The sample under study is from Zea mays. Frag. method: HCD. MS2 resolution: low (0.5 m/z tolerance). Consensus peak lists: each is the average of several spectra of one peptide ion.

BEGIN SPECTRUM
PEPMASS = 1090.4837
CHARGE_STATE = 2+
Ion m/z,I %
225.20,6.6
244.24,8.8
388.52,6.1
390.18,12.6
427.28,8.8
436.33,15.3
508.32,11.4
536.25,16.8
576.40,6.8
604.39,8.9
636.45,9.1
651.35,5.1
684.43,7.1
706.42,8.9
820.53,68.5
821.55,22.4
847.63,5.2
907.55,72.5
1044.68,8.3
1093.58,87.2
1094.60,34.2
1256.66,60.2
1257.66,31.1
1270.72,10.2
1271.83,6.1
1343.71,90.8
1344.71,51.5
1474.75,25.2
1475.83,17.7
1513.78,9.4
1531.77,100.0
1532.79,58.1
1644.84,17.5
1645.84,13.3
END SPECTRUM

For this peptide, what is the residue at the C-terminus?
R, arginine.

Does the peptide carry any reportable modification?
No, there is none to report.

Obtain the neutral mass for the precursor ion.
With 1.00728 as the proton mass, (m/z − 1.00728) × 2 = 2178.953 Da.

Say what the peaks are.
mz,ion
436.33,y(4)
636.45,y(6)
820.53,y(8)
907.55,y(9)
1093.58,y(11)
1256.66,y(12)
1343.71,y(13)
1474.75,y(14)
1531.77,y(15)
1644.84,y(16)
536.25,b(4)
706.42,b(6)
244.24,y(2)-H2O
1513.78,y(15)-H2O
508.32,a(4)
821.55,y(8) 13C
1094.60,y(11) 13C
1257.66,y(12) 13C
1344.71,y(13) 13C
1475.83,y(14) 13C
1532.79,y(15) 13C
1645.84,y(16) 13C

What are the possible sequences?
SWDFLGMSYGESPSLSSSSR, 99%

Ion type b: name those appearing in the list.
b4 and b6.

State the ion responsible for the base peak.
Peak at m/z 1531.77, assigned y(15): the last 15 residues (GMSYGESPSLSSSSR), charge 1+.

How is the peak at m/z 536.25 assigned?
m/z 536.25 is assigned as b(4), that is, the first 4 residues (SWDF), charge 1+.